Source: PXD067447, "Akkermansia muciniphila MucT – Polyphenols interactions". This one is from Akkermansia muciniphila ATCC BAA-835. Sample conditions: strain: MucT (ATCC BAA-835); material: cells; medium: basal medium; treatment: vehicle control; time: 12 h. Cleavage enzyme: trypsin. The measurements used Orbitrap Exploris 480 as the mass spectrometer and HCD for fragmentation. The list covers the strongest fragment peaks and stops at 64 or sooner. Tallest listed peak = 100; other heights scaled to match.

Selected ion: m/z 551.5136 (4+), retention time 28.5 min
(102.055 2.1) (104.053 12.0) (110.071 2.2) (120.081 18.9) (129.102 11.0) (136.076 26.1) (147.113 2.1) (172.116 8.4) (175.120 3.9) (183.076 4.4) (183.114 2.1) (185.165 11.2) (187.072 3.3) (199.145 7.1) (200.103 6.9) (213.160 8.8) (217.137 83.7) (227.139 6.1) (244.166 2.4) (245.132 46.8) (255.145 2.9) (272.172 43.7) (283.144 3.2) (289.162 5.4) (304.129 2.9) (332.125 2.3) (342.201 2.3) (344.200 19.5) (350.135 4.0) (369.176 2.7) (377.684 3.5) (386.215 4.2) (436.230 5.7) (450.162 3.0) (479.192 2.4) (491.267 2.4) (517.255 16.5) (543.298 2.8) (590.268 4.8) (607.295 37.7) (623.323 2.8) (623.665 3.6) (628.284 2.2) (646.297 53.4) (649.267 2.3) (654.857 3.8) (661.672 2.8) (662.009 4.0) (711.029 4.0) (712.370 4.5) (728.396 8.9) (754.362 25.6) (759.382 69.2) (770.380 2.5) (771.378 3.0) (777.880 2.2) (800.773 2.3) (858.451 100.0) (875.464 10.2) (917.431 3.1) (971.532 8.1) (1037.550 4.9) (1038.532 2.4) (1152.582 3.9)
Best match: AQYGNDMDGPIFKLEHDPR
Est. probability: 90%
Elemental formula: C96H143N27O31S
Monoisotopic mass: 2202.0164 Da
Backbone bonds with an ion: 5 of 18
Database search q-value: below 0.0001
Protein match: Exopolysaccharide biosynthesis polyprenyl glycosylphosphotransferase (Amuc_0968, B2UQR5)
Species: Akkermansia muciniphila
Neutral mass: 2202.025 Da
Ion assignments: 102.055: imm. E, 104.053: imm. M, 110.071: imm. H, 120.081: imm. F, 136.076: imm. Y, 175.120: y(1), 183.076: b(2)-NH3, 200.103: b(2), 255.145: y(2)-NH3, 272.172: y(2), 654.857: y(11) 2+, 712.370: y(12) 2+
Apparently also in the isolation window: MIVIEMNPR (2+, m/z 551.79): 245.132: b(2), 344.200: b(3), 386.215: y(3), 517.255: y(4), 646.297: y(5), 759.382: y(6), 858.451: y(7), 971.532: y(8)